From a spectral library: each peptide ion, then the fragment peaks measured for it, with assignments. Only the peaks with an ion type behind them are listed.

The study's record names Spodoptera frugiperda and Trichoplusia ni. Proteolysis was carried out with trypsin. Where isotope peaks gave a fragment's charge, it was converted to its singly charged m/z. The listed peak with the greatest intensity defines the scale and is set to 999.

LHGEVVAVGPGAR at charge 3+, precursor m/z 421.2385
127.09 36 internal GP-CO
155.08 49 internal GP
175.12 214 y(1)
200.62 160 y(4)^2+
246.16 50 y(2)
251.15 132 b(2)
303.18 174 y(3)
400.23 366 y(4)
409.22 78 a(4)
437.22 231 b(4)
440.22 75 y(5)-NH3
457.25 999 y(5)
536.28 323 b(5)
556.32 221 y(6)
627.36 251 y(7)
635.35 275 b(6)
688.38 56 b(7)-H2O
706.39 302 b(7)
Estimated confidence: 99%

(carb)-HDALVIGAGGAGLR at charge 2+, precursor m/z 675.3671
153.08 118 a(1)
175.12 113 y(1)
181.07 126 b(1)
296.10 201 b(2)
367.14 425 b(3)
480.22 353 b(4)
530.31 101 y(6)
601.34 87 y(7)
658.36 792 y(8)
771.45 999 y(9)
870.52 859 y(10)
983.60 414 y(11)
1054.64 389 y(12)
1169.67 550 y(13)
Estimated confidence: 90%